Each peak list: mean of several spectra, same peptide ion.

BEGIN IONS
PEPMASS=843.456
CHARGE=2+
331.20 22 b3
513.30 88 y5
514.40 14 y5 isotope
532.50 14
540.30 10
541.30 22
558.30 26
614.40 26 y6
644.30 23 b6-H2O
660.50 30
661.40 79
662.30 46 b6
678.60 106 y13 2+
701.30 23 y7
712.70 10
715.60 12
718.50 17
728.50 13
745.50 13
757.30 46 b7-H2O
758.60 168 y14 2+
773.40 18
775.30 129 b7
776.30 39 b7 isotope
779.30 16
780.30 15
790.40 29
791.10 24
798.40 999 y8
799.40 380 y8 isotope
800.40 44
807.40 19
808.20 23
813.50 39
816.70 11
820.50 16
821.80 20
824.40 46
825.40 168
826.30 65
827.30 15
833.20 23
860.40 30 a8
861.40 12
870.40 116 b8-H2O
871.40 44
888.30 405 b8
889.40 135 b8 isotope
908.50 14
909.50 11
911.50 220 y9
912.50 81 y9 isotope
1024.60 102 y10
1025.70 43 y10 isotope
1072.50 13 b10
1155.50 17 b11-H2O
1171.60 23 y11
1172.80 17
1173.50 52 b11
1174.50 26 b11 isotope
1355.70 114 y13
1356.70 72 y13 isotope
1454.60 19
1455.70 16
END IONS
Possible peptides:
1. GLC[Carbamidomethyl]PSFLLPSTPALGR	0.99
PTMs: carbamidomethylation on C3; Formula: C76H124N20O21S; Monoisotopic mass: 1684.8971 Da; Share of listed intensity explained: 79%; Backbone bonds with an ion: 9 of 15; Source protein: Choline transporter-like protein 4 (Slc44a4, Q6MG71); Stretches of unproven order: G1-L2, P4-S5, P12-R16

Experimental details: Species sampled: Rattus norvegicus. The technique used to fragment the peptides was CID. MS2 resolution: low (0.5 m/z tolerance).